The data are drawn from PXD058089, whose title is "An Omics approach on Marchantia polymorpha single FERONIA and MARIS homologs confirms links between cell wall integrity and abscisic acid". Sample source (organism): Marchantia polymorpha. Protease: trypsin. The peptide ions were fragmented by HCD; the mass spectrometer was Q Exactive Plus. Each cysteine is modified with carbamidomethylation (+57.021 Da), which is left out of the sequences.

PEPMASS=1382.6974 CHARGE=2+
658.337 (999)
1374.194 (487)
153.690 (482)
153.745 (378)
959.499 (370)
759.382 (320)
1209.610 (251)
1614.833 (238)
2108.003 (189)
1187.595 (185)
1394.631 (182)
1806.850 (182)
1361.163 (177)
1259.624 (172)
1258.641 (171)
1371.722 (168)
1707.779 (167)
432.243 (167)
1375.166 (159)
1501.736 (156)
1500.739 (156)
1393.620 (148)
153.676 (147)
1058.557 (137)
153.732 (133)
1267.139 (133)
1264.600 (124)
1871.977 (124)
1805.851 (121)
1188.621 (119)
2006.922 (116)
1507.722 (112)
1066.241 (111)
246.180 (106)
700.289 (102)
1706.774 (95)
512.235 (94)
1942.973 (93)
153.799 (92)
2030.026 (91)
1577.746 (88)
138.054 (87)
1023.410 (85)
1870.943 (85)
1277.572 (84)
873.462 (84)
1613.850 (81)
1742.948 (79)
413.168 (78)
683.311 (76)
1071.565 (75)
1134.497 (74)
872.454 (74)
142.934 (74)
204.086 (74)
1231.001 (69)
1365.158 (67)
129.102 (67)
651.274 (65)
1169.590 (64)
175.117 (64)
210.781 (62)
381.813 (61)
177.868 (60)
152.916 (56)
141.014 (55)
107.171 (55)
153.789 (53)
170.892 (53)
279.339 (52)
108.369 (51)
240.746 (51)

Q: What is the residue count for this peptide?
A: Residue count: 26.

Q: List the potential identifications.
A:
  TMDSTSLSAEKLELAEVSLTPEGEVK (prob. 99%)

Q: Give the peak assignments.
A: y1-H2O+ = 129.10, y2+ = 246.18, y4+ = 432.24, y6+ = 658.34, y7+ = 759.38, y8+ = 872.45, y9+ = 959.50, b10+ = 1023.41, y10+ = 1058.56, y20++ = 1071.57, b11-NH3+ = 1134.50, y11-H2O+ = 1169.59, y11+ = 1187.60, y12+ = 1258.64, b12+ = 1264.60, y13+ = 1371.72, precursor-NH3++ = 1374.19, b13+ = 1393.62, b13+ iso1 = 1394.63, y14+ = 1500.74, y14+ iso1 = 1501.74, b15+ = 1577.75, y15+ = 1613.85, b16+ = 1706.77, b16+ iso1 = 1707.78, b17+ = 1805.85, b17+ iso1 = 1806.85

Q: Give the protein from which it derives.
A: Proteasome subunit alpha type (AXG93_3163s1050, A0A176VQG1), residues 199 to 224.

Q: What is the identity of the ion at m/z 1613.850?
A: m/z 1613.850 is identified as y15+, representing the last 15 residues (LELAEVSLTPEGEVK), charge 1+.